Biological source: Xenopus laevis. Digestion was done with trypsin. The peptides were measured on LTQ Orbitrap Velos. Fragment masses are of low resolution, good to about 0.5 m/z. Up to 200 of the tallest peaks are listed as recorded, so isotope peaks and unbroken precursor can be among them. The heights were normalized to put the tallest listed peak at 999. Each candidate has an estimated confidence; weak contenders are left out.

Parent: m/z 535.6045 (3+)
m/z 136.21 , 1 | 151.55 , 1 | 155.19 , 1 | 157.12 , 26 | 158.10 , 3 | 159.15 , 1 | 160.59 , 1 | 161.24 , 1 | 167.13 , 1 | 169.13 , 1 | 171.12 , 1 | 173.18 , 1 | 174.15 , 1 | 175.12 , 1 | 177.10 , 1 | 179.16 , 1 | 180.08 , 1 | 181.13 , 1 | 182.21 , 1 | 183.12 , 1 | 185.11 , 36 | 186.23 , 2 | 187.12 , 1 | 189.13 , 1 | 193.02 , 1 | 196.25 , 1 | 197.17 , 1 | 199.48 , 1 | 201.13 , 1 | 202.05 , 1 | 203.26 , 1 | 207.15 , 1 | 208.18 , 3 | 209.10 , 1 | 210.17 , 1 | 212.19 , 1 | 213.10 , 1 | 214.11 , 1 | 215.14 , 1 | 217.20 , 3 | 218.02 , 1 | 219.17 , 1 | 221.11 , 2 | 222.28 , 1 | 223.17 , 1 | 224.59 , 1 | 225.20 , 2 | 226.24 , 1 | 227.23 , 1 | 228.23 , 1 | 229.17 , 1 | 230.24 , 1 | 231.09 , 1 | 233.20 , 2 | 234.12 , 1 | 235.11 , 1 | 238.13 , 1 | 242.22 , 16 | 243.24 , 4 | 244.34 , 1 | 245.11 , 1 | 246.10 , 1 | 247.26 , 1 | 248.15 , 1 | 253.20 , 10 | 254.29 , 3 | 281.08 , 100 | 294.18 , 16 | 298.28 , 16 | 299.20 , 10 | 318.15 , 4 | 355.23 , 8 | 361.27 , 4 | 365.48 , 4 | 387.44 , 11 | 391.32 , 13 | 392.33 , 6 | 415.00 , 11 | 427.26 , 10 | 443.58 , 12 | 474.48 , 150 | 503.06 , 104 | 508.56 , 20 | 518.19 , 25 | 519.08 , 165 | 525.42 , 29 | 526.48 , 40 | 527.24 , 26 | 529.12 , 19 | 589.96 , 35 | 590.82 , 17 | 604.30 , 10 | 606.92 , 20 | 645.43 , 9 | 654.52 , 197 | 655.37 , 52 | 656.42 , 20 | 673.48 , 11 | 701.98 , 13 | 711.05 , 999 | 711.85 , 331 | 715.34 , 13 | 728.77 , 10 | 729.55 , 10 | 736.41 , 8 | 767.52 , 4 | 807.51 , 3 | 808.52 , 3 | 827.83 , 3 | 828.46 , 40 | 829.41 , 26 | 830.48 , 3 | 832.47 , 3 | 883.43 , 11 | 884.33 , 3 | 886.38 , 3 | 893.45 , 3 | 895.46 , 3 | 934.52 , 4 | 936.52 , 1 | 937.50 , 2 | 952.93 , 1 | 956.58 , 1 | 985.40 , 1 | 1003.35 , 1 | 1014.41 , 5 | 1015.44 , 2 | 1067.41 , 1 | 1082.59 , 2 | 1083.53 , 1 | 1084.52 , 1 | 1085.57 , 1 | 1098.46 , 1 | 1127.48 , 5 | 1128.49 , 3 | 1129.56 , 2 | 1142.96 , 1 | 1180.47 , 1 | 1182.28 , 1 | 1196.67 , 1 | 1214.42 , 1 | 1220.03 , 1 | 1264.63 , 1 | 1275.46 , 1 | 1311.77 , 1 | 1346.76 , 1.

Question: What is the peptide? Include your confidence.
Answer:
* AIIEEYLHINDM(+15.99)K (0.99)

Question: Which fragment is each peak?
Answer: a(2) at 157.12 | b(2) at 185.11 | b(3)-17 at 281.08 | y(11)^3 at 474.48 | y(8)^2 at 525.42 | y(10)^2 at 654.52 | y(11)^2 at 711.05

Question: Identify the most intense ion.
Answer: Peak m/z 711.05 -> y(11)^2: the last 11 residues (IEEYLHINDMK), charge 2+.